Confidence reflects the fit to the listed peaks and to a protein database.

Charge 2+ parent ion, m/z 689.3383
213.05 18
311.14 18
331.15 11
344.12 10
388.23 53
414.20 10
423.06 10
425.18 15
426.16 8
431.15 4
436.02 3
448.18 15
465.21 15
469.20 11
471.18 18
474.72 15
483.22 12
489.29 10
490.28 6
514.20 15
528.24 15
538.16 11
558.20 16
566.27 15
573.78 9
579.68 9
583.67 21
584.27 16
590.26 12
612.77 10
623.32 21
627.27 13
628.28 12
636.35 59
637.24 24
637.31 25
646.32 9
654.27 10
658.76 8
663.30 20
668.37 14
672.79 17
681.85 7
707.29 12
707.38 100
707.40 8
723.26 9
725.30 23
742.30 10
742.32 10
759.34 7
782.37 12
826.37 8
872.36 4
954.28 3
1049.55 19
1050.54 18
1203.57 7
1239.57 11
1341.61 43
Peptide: DVNDNLAFTGGVR (0.99)
Elemental formula: C58H92N18O21 | Monoisotopic mass: 1376.6684 Da | Precursor mass error: -4.6 ppm | Matched intensity: 37% | Protein match: TonB-dependent receptor (CCNA_02910, A0A0H3CBS1) | Taxon: Caulobacter vibrioides | Neutral mass: 1376.662 Da
Peaks accounted for:
213.05 18 ?
311.14 18 b3-H2O
331.15 11 ?
344.12 10 NDN internal
388.23 53 y4
414.20 10 DNLA internal
423.06 10 ?
425.18 15 ?
426.16 8 b4-H2O
431.15 4 ?
436.02 3 ?
448.18 15 ?
465.21 15 ?
469.20 11 ?
471.18 18 ?
474.72 15 ?
483.22 12 ?
489.29 10 y5
490.28 6 ?
514.20 15 ?
528.24 15 ?
538.16 11 ?
558.20 16 ?
566.27 15 ?
573.78 9 y11-NH3^2
579.68 9 ?
583.67 21 ?
584.27 16 ?
590.26 12 ?
612.77 10 ?
623.32 21 y12-NH3^2
627.27 13 ?
628.28 12 ?
636.35 59 y6
637.24 24 ?
637.31 25 ?
646.32 9 ?
654.27 10 b6-NH3
658.76 8 ?
663.30 20 ?
668.37 14 ?
672.79 17 ?
681.85 7 ?
707.29 12 ?
707.38 100 y7
707.40 8 ?
723.26 9 ?
725.30 23 b7-NH3
742.30 10 ?
742.32 10 ?
759.34 7 ?
782.37 12 ?
826.37 8 ?
872.36 4 ?
954.28 3 ?
1049.55 19 y10
1050.54 18 ?
1203.57 7 b12
1239.57 11 ?
1341.61 43 ?

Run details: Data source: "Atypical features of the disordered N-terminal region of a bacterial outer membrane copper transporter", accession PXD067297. Organism(s): Caulobacter vibrioides NA1000. Conditions of this sample: strain: NA1000; medium: PYE. Proteins were digested with trypsin. Data were collected on timsTOF Pro.